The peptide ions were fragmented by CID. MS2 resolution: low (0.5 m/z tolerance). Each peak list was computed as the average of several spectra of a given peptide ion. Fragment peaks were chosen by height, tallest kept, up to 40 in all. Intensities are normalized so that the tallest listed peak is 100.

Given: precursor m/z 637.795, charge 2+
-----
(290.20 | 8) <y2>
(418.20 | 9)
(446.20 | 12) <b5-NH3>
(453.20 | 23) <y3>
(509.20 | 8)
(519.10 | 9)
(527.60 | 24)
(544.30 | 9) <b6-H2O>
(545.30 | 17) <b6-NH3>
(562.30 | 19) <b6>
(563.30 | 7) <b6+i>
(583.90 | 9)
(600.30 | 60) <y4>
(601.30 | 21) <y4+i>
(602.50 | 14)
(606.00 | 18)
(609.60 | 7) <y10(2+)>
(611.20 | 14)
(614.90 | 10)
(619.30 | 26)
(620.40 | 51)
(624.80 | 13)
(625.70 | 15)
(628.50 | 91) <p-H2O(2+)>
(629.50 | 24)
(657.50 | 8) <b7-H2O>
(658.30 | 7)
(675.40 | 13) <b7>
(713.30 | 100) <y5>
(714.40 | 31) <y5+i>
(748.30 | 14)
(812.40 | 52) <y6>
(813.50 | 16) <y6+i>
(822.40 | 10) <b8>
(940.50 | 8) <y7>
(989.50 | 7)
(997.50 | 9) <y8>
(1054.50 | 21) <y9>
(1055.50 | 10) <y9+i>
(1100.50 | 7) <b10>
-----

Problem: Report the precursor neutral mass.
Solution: 1273.575 Da [(m/z − 1.00728) × 2].

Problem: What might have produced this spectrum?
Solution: GYGGQVIM[Oxidation]YDR, almost certain

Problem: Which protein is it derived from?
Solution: Serine racemase (sry1, O59791), residues 118 to 128.

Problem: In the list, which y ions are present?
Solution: y2, y3, y4, y5, y6, y7, y8, y9 and y10.

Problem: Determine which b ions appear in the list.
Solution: b6, b7, b8 and b10.